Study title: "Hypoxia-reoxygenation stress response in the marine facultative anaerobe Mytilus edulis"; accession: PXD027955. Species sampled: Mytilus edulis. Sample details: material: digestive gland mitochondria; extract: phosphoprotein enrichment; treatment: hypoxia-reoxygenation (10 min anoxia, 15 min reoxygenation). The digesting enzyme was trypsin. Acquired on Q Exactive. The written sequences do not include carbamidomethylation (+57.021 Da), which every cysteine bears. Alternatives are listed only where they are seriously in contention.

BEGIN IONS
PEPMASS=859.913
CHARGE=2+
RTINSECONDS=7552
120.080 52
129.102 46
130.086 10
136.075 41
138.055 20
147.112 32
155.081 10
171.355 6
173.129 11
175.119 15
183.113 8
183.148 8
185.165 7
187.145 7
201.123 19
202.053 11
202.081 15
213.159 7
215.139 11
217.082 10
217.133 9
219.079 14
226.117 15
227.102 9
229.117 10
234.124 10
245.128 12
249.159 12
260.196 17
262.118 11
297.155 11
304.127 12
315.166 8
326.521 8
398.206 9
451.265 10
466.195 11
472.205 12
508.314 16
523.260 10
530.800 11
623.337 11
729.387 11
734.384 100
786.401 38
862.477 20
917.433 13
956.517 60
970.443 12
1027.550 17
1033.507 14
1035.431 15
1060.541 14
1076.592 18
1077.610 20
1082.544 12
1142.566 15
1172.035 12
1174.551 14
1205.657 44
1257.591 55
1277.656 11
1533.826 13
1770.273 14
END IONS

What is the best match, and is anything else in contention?
1. ISNFDDAGLYDTFLK: strong, 90%

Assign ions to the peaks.
- imm F, 120.08
- y1-H2O, 129.10
- y1-NH3, 130.09
- imm Y, 136.08
- y1, 147.11
- a2, 173.13
- b2-H2O, 183.11
- b2, 201.12
- y2, 260.20
- b3-H2O, 297.16
- b3, 315.17
- y4, 508.31
- y5, 623.34
- y6, 786.40
- y8, 956.52
- y9, 1027.55
- y10, 1142.57
- y11, 1257.59

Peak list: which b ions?
b2 and b3.

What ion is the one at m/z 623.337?
What appears at m/z 623.337 is y5, namely the last 5 residues (DTFLK), charge 1+.

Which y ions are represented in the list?
y1, y2, y4, y5, y6, y8, y9, y10 and y11.

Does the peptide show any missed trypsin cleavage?
None were missed.